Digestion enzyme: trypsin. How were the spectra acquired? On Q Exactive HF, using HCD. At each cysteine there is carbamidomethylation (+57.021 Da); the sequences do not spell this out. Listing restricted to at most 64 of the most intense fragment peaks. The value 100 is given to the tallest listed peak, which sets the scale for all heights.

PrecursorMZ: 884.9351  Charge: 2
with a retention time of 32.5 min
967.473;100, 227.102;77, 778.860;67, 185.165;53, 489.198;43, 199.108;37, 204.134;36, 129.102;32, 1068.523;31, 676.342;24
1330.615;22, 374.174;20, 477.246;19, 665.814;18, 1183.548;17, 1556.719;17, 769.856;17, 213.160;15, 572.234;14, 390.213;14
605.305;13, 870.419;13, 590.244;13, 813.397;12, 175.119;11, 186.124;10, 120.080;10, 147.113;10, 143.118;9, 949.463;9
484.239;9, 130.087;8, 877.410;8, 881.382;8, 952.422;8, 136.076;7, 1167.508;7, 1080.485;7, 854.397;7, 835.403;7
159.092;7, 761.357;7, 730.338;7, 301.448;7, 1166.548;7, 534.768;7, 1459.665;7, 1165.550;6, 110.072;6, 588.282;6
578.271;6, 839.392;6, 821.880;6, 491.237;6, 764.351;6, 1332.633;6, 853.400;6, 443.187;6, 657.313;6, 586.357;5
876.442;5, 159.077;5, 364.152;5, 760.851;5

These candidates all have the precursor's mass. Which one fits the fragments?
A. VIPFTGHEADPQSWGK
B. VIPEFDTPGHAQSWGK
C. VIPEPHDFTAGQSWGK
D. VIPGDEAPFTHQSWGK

B fits best. Counting the matched b and y ions gives 11 for A, 21 for B, 14 for C and 11 for D.

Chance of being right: 0.99
Identified fragments: 147.113 [y1] | 204.134 [y2] | 390.213 [y3] | 477.246 [y4] | 605.305 [y5] | 676.342 [y6] | 813.397 [y7] | 870.419 [y8] | 967.473 [y9] | 484.239 [y9^2+] | 1068.523 [y10] | 534.768 [y10^2+] | 1183.548 [y11] | 1330.615 [y12] | 665.814 [y12^2+] | 1459.665 [y13] | 730.338 [y13^2+] | 1556.719 [y14] | 778.860 [y14^2+] | 835.403 [y15^2+] | 213.160 [b2] | 129.102 [y1-18] | 130.087 [y1-17] | 186.124 [y2-18] | 588.282 [y5-17] | 853.400 [y8-17] | 949.463 [y9-18] | 769.856 [y14-18^2+] | 185.165 [a2] | 199.108 [internal TP] | 227.102 [internal PE] | 364.152 [internal FDT] | 374.174 [internal PEF] | 489.198 [internal PEFD] | 491.237 [internal PGHAQ] | 578.271 [internal PGHAQS] | 590.244 [internal PEFDT] | 110.072 [immonium H] | 120.080 [immonium F] | 159.092 [immonium W]